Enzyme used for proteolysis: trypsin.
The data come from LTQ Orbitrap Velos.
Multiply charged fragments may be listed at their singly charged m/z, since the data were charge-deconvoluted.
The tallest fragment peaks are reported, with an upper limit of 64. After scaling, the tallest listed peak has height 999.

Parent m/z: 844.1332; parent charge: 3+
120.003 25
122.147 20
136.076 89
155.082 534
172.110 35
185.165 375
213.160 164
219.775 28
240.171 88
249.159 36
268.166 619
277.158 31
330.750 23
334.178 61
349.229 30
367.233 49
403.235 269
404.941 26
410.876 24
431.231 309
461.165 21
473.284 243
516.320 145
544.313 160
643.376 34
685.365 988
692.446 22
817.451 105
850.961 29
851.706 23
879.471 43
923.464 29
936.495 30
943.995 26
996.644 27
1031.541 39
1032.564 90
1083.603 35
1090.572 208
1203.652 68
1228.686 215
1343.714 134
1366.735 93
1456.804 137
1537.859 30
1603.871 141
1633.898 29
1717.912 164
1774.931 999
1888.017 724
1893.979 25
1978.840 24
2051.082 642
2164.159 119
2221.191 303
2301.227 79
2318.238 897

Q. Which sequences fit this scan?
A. VLPGLYLGNFIDAK[TMT6plex]DPDQLGR - confident, 99%

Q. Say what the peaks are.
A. 1774.931 y14, 685.365 y6, 2318.238 y19, 1888.017 y15, 2051.082 y16, 268.166 int. LPG, 155.082 int. PG, 185.165 a2, 431.231 int. PGLY, 2221.191 y18, 473.284 y4, 1228.686 y9, 213.160 b2, 1717.912 y13, 544.313 int. PGLYL, 1603.871 y12, 1456.804 y11, 1343.714 y10, 2164.159 y17, 136.076 imm(Y), 2301.227 y19-NH3, 334.178 y6-H2O^2, 367.233 b4

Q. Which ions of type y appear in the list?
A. y4, y6, y9, y10, y11, y12, y13, y14, y15, y16, y17, y18 and y19.